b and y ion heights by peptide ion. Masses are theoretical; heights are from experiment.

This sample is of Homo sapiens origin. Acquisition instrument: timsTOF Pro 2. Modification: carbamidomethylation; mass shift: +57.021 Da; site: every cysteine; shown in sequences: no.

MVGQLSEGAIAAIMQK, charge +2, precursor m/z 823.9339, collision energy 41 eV
288.138 448 b(3)
406.212 787 y(3)
416.196 440 b(4)
519.296 417 y(4)
529.280 629 b(5)
590.333 850 y(5)
616.312 165 b(6)
661.370 865 y(6)
774.454 488 y(7)
802.376 102 b(8)
845.491 480 y(8)
873.413 511 b(9)
902.513 999 y(9)
1031.555 480 y(10)
1118.587 771 y(11)
1128.572 448 b(12)
1231.672 220 y(12)
1416.752 346 y(14)

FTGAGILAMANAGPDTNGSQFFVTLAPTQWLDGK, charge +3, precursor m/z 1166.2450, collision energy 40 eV
319.161 909 y(3)
618.325 999 y(5)
660.372 525 b(7)
731.409 320 b(8)
862.449 794 b(9)
944.484 653 y(8)
947.989 666 y(17) 2+
1015.521 461 y(9)
1128.605 423 y(10)
1229.652 782 y(11)
1282.624 872 y(24) 2+

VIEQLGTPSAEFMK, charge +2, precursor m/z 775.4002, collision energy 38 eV
213.160 999 b(2)
425.222 529 y(3)
470.261 859 b(4)
554.264 609 y(4)
625.301 400 y(5)
712.333 599 y(6)
741.414 559 b(7)
809.386 899 y(7)
910.434 90 y(8)
967.455 919 y(9)
1080.539 300 y(10)
1337.641 240 y(12)

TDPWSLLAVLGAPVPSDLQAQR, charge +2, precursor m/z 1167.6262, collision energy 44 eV
700.330 575 b(6)
813.414 333 b(7)
884.451 565 b(8)
914.469 434 y(8)
983.520 999 b(9)
1096.604 494 b(10)
1110.590 807 y(10)
1153.625 525 b(11)
1224.662 504 b(12)
1238.649 192 y(12)
1351.733 414 y(13)
1634.922 182 y(16)

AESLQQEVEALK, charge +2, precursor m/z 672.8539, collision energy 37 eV
201.087 391 b(2)
260.197 417 y(2)
288.119 999 b(3)
331.234 924 y(3)
460.277 703 y(4)
559.345 346 y(5)
657.320 361 b(6)
688.388 291 y(6)
786.363 356 b(7)
816.446 291 y(7)
885.431 422 b(8)
944.505 266 y(8)
1014.474 381 b(9)
1057.589 301 y(9)
1144.621 236 y(10)

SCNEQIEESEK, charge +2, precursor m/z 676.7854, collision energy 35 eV
362.113 689 b(3)
363.187 563 y(3)
491.155 760 b(4)
492.230 943 y(4)
621.273 788 y(5)
734.357 999 y(6)
861.341 535 b(7)
862.415 520 y(7)
991.458 746 y(8)
1105.501 859 y(9)

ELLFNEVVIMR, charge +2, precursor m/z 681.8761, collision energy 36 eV
419.243 629 y(3)
518.312 579 y(4)
617.380 913 y(5)
746.423 222 y(6)
860.466 999 y(7)
1007.534 469 y(8)
1120.618 679 y(9)

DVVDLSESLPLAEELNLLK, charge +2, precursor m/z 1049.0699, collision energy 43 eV
260.197 788 y(2)
314.171 760 b(3)
429.198 380 b(4)
542.282 788 b(5)
629.314 324 b(6)
729.451 760 y(6)
758.357 746 b(7)
845.389 999 b(8)
858.493 591 y(7)
929.530 535 y(8)
958.473 520 b(9)
1042.614 127 y(9)
1139.667 859 y(10)
1239.647 915 b(12)
1252.751 422 y(11)
1339.783 563 y(12)
1497.732 281 b(14)
1555.858 563 y(14)

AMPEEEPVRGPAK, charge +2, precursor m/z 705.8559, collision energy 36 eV
372.224 342 y(4)
429.180 335 b(4)
528.325 414 y(5)
627.394 329 y(6)
724.446 999 y(7)
853.489 270 y(8)
883.387 342 b(8)
982.532 427 y(9)
1039.488 361 b(9)
1111.574 283 y(10)
1208.627 230 y(11)

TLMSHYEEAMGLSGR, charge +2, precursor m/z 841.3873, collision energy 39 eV
319.172 388 y(3)
432.257 204 y(4)
433.212 601 b(4)
489.278 514 y(5)
620.318 204 y(6)
691.356 242 y(7)
733.334 553 b(6)
820.398 999 y(8)
949.441 592 y(9)
1062.456 553 b(9)
1112.504 320 y(10)

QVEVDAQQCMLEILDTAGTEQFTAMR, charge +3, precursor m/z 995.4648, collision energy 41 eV
228.134 834 b(2)
357.177 408 b(3)
377.189 374 y(6) 2+
377.197 400 y(3)
456.245 295 b(4)
478.244 478 y(4)
571.272 252 b(5)
606.788 730 y(11) 2+
625.313 374 y(5)
642.309 460 b(6)
720.843 660 y(13) 2+
753.371 999 y(6)
770.368 556 b(7)
882.414 321 y(7)
898.427 669 b(8)
983.461 782 y(8)
1040.483 182 y(9)
1058.457 842 b(9)
1111.520 339 y(10)
1189.498 313 b(10)
1212.568 226 y(11)
1302.582 391 b(11)
1327.595 235 y(12)
1440.679 304 y(13)

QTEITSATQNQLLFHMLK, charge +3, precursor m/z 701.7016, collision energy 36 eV
230.114 477 b(2)
391.237 151 y(3)
451.270 412 y(7) 2+
528.296 859 y(4)
572.321 135 y(9) 2+
573.288 135 b(5)
660.320 361 b(6)
675.365 999 y(5)
731.357 442 b(7)
765.909 447 y(13) 2+
788.449 412 y(6)
816.432 336 y(14) 2+
872.974 397 y(15) 2+
901.533 492 y(7)
937.496 341 y(16) 2+
1029.591 196 y(8)
1074.506 181 b(10)
1143.634 266 y(9)
1271.693 402 y(10)

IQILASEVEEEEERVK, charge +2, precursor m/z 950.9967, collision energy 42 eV
402.282 280 y(3)
468.318 999 b(4)
1047.495 743 y(8)
1146.564 524 y(9)
1362.638 110 y(11)
1433.675 719 y(12)